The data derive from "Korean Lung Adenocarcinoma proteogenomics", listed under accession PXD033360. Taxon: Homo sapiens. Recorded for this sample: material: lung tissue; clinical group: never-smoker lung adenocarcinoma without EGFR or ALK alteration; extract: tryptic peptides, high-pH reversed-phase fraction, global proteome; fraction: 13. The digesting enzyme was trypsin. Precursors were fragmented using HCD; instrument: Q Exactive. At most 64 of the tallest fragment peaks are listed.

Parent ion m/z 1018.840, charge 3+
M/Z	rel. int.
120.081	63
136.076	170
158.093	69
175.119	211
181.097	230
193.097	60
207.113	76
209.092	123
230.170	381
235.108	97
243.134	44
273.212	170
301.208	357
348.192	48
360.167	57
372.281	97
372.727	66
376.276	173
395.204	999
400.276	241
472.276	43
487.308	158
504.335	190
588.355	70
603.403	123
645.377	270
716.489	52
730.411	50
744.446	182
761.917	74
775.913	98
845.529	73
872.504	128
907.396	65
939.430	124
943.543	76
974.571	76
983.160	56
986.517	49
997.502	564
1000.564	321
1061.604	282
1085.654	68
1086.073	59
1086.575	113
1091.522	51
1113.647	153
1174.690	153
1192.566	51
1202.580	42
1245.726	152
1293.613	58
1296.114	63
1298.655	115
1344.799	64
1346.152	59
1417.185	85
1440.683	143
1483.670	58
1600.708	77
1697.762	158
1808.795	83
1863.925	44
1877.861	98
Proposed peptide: [TMT6plex]-AVSTGVQAGIPM[Oxidation]PC[Carbamidomethyl]FTTALSFYDGYR (probable, 90%)
Theoretical neutral mass: 3053.4830 Da | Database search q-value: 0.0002 | Source protein: 6-phosphogluconate dehydrogenase, decarboxylating (PGD, P52209) | Position in protein: 409-434 | Species: Homo sapiens
Labelled peaks: 395.20 = y3+, 997.50 = p-CH4SO+++, 230.17 = whole tag, 301.21 = b1+, 1000.56 = b9+, 645.38 = b5+, 400.28 = b2+, 175.12 = y1+, 744.45 = b6+, 136.08 = immonium Y, 273.21 = a1+, 1697.76 = y14+, 487.31 = b3+, 1113.65 = b10+, 1440.68 = y12+, 872.50 = b7+, 1877.86 = y16-CH4SO+, 235.11 = int(SF), 372.28 = a2+, 1600.71 = y13+, 207.11 = int(SF-CO), 943.54 = b8+, 588.36 = b4+, 158.09 = y1-NH3+, 1085.65 = a10+, 907.40 = y7+, 120.08 = immonium F, 1293.61 = y11+, 1091.52 = y9+, 1192.57 = y10+, 348.19 = int(LSF)